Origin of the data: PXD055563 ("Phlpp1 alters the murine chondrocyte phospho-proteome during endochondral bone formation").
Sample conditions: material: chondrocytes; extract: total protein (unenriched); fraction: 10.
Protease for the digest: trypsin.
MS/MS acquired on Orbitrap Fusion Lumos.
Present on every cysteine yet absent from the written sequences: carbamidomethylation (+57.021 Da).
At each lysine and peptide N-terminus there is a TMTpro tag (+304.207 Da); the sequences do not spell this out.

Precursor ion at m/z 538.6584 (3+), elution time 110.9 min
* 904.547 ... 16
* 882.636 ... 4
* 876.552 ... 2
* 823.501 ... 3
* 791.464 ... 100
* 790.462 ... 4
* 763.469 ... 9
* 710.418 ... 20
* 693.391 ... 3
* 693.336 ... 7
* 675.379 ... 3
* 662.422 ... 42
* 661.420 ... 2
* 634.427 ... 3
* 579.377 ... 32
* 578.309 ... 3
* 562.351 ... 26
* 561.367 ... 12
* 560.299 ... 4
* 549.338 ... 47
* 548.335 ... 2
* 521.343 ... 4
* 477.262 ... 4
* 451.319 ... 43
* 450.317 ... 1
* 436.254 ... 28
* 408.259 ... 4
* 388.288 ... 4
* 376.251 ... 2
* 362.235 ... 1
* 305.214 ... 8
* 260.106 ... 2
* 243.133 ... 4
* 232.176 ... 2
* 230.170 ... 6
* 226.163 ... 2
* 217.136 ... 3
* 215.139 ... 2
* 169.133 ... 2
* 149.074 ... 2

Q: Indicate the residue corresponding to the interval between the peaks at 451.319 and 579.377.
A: Delta = 128.058; match: glutamine (Q) (residue mass 128.059).

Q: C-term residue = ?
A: Lysine, K.

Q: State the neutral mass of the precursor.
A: Taking the proton mass 1.00728 off the m/z and then multiplying by 3 gives 1612.953 Da.

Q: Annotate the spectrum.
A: 451.319 = y(1) +K, 226.163 = y(1) 2+, 579.377 = y(2) +Q, 710.418 = y(3) +M, 823.501 = y(4) +I, 436.254 = b(1) +M, 549.338 = b(2) +I, 662.422 = b(3) +L, 791.464 = b(4) +E, 904.547 = b(5) +I, 561.367 = y(2)-H2O, 562.351 = y(2)-NH3, 693.391 = y(3)-NH3, 408.259 = a(1), 521.343 = a(2), 634.427 = a(3), 763.469 = a(4), 876.552 = a(5), 215.139 = int LE-CO, 243.133 = int LE, 260.106 = int MQ, 305.214 = cleaved tag

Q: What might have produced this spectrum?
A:
#1 MILEIMQK: confident

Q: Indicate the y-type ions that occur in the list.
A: y1, y2, y3 and y4.